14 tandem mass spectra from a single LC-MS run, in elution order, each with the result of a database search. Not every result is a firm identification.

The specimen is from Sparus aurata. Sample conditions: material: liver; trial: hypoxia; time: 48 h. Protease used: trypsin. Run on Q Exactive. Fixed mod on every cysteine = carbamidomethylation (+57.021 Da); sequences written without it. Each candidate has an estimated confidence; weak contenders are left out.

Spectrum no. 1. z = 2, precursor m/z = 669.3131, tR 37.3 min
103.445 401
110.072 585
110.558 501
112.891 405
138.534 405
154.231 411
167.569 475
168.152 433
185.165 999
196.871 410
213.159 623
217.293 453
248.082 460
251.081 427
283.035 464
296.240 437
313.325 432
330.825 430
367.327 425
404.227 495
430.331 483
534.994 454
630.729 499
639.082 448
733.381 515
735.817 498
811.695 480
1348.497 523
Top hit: LVGEMM(ox)QETGAR
Reliability: outside chance
Alternative assignments: LVGEM(ox)MQETGAR (outside chance)
These differ only in where the modification sits.
Precursor neutral mass: 1336.612 Da
Peak identities, assuming the first:
- a2, 185.165
- b2, 213.159
- y4, 404.227

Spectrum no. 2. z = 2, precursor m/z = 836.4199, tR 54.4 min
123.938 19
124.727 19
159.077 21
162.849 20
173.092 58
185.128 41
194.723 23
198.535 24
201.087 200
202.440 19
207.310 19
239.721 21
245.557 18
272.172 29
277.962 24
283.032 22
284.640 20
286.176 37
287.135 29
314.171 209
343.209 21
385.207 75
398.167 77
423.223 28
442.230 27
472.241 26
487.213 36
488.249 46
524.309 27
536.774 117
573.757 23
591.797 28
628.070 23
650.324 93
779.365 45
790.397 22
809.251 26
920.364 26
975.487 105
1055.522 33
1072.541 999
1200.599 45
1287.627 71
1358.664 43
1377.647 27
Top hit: AEIASQPPVEGSYAPR
Reliability: secure
Chemical formula: C73H114N20O25
Calculated mass: 1670.8264 Da
Mass error: -0.7 ppm
Intensity explained: 81%
Protein: Staphylococcal nuclease domain-containing protein (SND1, A0A671Z3A8)
Precursor neutral mass: 1670.825 Da
Stretches of unproven order: A1-E2, P8-V9, G11-Y13, P15-R16
Peak identities:
- int(AS), 159.077
- a2, 173.092
- int(IA), 185.128
- b2, 201.087
- y2, 272.172
- a3, 286.176
- int(ASQ), 287.135
- b3, 314.171
- y3, 343.209
- b4, 385.207
- int(PPVE), 423.223
- b5, 472.241
- y9 2+, 488.249
- y10 2+, 536.774
- y11-H2O 2+, 591.797
- y6, 650.324
- y7, 779.365
- y9, 975.487
- y10-NH3, 1055.522
- y10, 1072.541
- y11, 1200.599
- y12, 1287.627
- y13, 1358.664

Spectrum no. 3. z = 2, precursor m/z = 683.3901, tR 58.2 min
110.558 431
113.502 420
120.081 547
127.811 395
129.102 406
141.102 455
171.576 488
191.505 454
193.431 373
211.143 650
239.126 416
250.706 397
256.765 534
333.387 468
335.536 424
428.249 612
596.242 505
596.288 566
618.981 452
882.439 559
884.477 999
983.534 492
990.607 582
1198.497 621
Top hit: APITVTLNQPSPK
Reliability: probable
Chemical formula: C61H104N16O19
Calculated mass: 1364.7664 Da
Mass error: -0.5 ppm
Intensity explained: 24%
Protein: Ig-like domain-containing protein (A0A671WUA0)
Precursor neutral mass: 1364.766 Da
Stretches of unproven order: A1-T4, T6-Q9, P10-K13
Peak identities:
- y1-H2O, 129.102
- a2, 141.102
- y4, 428.249
- y8, 884.477
- y9, 983.534

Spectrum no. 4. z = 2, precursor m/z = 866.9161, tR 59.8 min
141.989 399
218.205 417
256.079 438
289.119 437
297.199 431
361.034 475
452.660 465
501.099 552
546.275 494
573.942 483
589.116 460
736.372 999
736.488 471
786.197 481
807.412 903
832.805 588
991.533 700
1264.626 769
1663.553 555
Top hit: GPAGGESGEALAGTGGAFAR
Reliability: uncertain
Precursor neutral mass: 1731.818 Da
Peak identities:
- y8, 736.372
- y9, 807.412
- y11, 991.533
- y14, 1264.626

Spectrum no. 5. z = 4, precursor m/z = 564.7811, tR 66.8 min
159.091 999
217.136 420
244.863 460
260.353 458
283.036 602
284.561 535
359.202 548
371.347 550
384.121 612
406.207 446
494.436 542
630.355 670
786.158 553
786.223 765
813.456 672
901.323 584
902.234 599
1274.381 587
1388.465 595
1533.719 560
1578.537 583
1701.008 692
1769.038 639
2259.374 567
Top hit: QFLEGQRFFNHEFGIVCK
Reliability: uncertain
Precursor neutral mass: 2255.095 Da
Peak identities:
- y3, 406.207
- b12, 1533.719

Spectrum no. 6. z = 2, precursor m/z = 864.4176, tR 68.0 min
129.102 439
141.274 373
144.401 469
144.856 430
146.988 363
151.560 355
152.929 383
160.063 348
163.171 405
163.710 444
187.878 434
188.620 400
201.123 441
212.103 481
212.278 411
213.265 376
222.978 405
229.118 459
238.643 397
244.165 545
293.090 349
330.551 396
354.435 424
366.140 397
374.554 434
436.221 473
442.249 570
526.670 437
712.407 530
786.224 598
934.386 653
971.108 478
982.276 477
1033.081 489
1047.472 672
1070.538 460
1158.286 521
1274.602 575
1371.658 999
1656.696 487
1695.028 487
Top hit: LDQPNLLNTEGCEPK
Reliability: probable
Chemical formula: C72H118N20O27S
Calculated mass: 1726.8196 Da
Mass error: +0.6 ppm
Intensity explained: 27%
Protein: Tetraspanin 36 (tspan36, A0A671UCD0)
Precursor neutral mass: 1726.821 Da
Stretches of unproven order: L1-D2, N5-L6, N8-E13, P14-K15
Peak identities:
- y1-H2O, 129.102
- a2, 201.123
- b2, 229.118
- y2, 244.165
- b4-H2O, 436.221
- y8, 934.386
- y9, 1047.472
- y11, 1274.602
- y12, 1371.658

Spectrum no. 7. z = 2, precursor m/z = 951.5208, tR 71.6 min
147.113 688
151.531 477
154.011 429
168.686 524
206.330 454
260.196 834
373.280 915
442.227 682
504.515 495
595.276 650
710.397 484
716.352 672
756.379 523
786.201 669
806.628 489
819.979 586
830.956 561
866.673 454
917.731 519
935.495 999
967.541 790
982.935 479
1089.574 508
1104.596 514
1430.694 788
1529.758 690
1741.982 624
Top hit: LENRPVPEPGPDEVLLK
Reliability: probable
Chemical formula: C85H140N22O27
Calculated mass: 1901.0258 Da
Mass error: +0.6 ppm
Intensity explained: 45%
Protein: Sorbitol dehydrogenase (SORD, A0A671VAM2)
Precursor neutral mass: 1901.027 Da
Stretches of unproven order: L1-E8, P9-G10, P11-E13
Peak identities:
- y1, 147.113
- y2, 260.196
- y3, 373.280
- int(PGPDEV), 595.276
- b14-H2O 2+, 756.379
- b8, 935.495
- y9, 967.541
- b10, 1089.574
- b13, 1430.694
- b14, 1529.758

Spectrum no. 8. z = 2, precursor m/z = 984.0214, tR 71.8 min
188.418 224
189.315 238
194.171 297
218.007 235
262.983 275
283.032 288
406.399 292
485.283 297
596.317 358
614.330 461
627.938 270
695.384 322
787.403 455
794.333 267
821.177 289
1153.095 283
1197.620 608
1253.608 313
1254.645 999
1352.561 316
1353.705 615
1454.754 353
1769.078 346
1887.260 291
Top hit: YVIHTVGPIAQGGVGDVER
Reliability: uncertain
Precursor neutral mass: 1966.028 Da
Peak identities:
- b5-H2O, 596.317
- b5, 614.330
- b6-H2O, 695.384
- y16-H2O 2+, 787.403
- y12, 1197.620
- y13, 1254.645
- y14, 1353.705
- y15, 1454.754

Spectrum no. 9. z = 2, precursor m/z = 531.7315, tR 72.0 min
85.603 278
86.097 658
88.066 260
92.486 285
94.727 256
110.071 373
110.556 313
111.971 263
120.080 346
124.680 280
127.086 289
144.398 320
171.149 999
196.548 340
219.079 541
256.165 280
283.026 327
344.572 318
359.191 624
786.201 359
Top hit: MSNSDFYAK
Reliability: uncertain
Precursor neutral mass: 1061.448 Da
Peak identities:
- imm(F), 120.080
- b2, 219.079

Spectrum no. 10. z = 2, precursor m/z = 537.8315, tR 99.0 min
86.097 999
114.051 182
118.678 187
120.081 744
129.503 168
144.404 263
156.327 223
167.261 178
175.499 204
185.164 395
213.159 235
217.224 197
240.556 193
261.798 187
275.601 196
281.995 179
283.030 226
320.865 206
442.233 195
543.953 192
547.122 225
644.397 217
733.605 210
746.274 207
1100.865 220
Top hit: VIAFSPLLSK
Reliability: uncertain
Precursor neutral mass: 1073.648 Da
Peak identities:
- imm(L/I), 86.097
- imm(F), 120.081
- a2, 185.164
- b2, 213.159
- y6, 644.397

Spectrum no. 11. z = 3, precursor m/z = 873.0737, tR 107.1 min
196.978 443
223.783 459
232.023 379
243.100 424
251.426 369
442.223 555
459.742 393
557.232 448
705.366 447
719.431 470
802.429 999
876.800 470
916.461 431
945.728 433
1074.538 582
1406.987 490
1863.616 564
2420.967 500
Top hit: NGLDSAYSTYTSPWGTNPSQETIK
Reliability: uncertain
Precursor neutral mass: 2616.199 Da
Peak identities:
- y6, 705.366
- y7, 802.429
- y8, 916.461
- y10, 1074.538

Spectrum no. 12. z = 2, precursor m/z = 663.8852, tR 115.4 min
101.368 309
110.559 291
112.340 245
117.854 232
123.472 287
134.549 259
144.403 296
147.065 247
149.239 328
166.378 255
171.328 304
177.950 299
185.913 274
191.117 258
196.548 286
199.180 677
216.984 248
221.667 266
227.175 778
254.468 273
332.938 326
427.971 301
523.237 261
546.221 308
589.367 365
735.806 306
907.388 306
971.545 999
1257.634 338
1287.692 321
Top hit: LIEHKRVFER
Reliability: uncertain
Precursor neutral mass: 1325.756 Da
Peak identities:
- a2, 199.180
- b2, 227.175
- y7, 971.545

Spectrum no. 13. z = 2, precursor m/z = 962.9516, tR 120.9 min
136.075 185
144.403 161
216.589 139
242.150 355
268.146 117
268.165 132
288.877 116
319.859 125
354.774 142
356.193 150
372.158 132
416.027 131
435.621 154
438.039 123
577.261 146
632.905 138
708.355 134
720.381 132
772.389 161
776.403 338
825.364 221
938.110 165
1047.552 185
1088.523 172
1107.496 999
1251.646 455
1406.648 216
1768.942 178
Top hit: LQNYADLPANMDGLMMK
Reliability: probable
Chemical formula: C82H133N21O26S3
Calculated mass: 1923.8893 Da
Mass error: -0.3 ppm
Intensity explained: 37%
Protein: 5'-nucleotidase, cytosolic IIb (nt5c2b, A0A671U8F5)
Precursor neutral mass: 1923.889 Da
Stretches of unproven order: L1-Q2, A5-L7, P8-N10, M11-K17
Peak identities:
- imm(Y), 136.075
- b2, 242.150
- b3, 356.193
- y7, 825.364
- y10, 1107.496
- y13, 1406.648

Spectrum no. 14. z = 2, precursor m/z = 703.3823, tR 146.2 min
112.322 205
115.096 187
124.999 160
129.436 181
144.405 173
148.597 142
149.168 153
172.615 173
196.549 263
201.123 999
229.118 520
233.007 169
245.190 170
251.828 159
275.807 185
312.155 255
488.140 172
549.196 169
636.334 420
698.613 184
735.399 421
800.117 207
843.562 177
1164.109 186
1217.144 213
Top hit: DIIDTLVFDNLK
Reliability: probable
Chemical formula: C64H104N14O21
Calculated mass: 1404.7500 Da
Mass error: +0.0 ppm
Intensity explained: 38%
Precursor neutral mass: 1404.750 Da
Stretches of unproven order: D1-I2, I3-L6, F8-K12
Peak identities:
- a2, 201.123
- b2, 229.118
- y5, 636.334
- y6, 735.399